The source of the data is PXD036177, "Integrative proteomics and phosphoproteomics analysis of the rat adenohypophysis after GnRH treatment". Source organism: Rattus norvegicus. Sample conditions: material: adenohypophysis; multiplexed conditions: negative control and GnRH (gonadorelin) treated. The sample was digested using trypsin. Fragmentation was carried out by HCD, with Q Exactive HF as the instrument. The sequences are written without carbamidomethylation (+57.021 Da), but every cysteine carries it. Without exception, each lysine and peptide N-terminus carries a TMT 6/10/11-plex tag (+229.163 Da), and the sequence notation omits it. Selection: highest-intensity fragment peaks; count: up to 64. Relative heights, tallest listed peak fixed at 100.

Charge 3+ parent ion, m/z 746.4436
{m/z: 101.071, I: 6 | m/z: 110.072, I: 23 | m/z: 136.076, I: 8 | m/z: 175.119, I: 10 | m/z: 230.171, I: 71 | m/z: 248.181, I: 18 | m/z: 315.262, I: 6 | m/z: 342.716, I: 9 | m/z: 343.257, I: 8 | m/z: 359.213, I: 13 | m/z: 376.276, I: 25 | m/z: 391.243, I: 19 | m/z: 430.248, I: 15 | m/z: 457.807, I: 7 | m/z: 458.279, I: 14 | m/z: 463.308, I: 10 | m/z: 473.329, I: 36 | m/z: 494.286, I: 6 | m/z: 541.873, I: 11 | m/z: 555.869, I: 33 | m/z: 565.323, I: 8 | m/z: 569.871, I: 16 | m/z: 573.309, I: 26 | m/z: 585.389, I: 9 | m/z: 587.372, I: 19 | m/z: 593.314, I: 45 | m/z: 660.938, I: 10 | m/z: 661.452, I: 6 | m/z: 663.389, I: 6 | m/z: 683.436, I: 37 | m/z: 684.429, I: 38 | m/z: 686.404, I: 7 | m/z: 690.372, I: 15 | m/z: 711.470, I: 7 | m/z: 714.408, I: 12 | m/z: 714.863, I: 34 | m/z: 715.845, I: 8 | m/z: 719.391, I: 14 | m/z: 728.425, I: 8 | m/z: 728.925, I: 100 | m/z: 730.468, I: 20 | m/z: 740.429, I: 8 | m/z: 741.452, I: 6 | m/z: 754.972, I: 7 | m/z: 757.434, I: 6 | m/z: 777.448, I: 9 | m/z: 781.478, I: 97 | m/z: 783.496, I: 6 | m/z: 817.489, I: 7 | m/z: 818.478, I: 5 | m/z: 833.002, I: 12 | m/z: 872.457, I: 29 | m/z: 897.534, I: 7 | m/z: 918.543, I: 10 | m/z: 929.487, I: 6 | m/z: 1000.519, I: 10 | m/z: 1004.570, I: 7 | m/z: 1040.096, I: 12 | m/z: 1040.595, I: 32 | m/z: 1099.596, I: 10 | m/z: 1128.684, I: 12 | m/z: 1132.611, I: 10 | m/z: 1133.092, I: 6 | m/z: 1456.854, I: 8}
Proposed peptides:
1. IDDIADGAVKPPPNK (98%)
Modifications: only the fixed ones
Molecular formula: C92[13C]12H172N21[15N]3O29
Theoretical neutral mass: 2236.3036 Da
Mass error: +2.4 ppm
Backbone bonds with an ion: 13 of 14
Annotation: intact tag (230.171), a1 (315.262), y4++ (342.716), b1 (343.257), y1 (376.276), y5++ (391.243), b2 (458.279), y6++ (569.871), b3 (573.309), internal-GAVK (585.389), y3 (587.372), y9++ (683.436), y4 (684.429), b4 (686.404), b10++ (728.925), parent-H2O+++ (740.429), b5 (757.434), b11++ (777.448), y5 (781.478), y12++ (833.002), b6 (872.457), b7 (929.487), b8 (1000.519), b9 (1099.596), b10 (1456.854)